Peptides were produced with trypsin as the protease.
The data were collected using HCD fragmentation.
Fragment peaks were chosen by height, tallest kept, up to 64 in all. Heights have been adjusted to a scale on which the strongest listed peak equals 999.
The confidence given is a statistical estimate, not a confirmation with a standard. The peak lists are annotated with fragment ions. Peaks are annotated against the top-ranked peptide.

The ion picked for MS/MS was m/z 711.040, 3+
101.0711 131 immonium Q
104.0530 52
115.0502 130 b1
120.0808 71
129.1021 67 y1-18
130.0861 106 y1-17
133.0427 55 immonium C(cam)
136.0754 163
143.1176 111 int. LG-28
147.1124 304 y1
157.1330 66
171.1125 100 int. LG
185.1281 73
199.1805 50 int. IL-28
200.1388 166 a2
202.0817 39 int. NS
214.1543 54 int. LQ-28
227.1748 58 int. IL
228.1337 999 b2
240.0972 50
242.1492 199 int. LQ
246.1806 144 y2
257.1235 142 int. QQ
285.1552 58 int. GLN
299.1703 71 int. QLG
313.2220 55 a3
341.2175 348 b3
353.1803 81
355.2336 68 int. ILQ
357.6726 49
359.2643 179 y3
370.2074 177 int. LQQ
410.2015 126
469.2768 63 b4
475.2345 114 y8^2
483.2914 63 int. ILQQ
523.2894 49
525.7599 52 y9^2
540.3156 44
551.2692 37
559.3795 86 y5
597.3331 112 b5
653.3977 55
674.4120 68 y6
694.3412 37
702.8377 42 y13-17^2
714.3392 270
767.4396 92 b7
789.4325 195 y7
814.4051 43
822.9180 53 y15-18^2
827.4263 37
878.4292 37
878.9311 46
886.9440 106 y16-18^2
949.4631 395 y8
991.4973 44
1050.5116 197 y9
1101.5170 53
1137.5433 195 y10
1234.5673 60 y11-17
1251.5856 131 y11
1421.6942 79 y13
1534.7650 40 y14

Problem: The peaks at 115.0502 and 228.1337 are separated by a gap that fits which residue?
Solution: Subtraction gives 113.0835, which matches the residue mass of leucine or isoleucine (L/I) (113.0841).

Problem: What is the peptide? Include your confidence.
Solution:
#1 [+43.0058]-AILQQLGLNSTC[+57.0215]DDSILVK (0.99)

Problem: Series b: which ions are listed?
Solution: b1, b2, b3, b4, b5 and b7.

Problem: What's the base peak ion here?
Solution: That's b2 at m/z 228.1337, in other words the first 2 residues (AI), charge 1+.